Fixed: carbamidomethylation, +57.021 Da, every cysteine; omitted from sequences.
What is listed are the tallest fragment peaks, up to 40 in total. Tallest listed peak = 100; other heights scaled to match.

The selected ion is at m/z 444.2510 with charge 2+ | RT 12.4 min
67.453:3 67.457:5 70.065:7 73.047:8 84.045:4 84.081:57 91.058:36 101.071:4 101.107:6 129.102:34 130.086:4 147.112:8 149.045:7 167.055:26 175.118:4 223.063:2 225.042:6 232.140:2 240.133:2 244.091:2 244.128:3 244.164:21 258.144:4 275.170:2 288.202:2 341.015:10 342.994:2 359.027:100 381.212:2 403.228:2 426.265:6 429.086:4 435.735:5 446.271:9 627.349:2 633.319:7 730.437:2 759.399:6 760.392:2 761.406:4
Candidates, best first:
  KDQLQQK 90%
Mods: none
Intensity explained: 34%
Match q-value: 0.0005
Protein: WD repeat-containing protein 18 (WDR18, Q9BV38)
Location: 70-76
Protein's organism: Homo sapiens
Neutral mass: 886.487 Da
Stretches of unproven order: Q3-L4
Interpreted peaks: y(1) (147.112), y(2) (275.170), y(3) (403.228), y(6) (759.399), b(2) (244.128), y(1)-H2O (129.102), y(1)-NH3 (130.086), y(2)-NH3 (258.144), y(5)-NH3 (627.349), a(1) (101.107), precursor-NH3++ (435.735), immonium Q-NH3 (84.045), immonium K-NH3 (84.081), immonium Q (101.071)

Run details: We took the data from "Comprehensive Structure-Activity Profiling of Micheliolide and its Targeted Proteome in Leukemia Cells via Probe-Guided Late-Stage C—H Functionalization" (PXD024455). Species sampled: Homo sapiens. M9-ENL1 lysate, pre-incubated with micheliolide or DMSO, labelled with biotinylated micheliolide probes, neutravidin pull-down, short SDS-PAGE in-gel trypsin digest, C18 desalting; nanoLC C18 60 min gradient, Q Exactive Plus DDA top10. The sample: strain: M9-ENL1; material: cell lysate; extract: neutravidin pull-down with biotinylated micheliolide probe. The proteins underwent trypsin digestion. Acquired on Q Exactive Plus with HCD.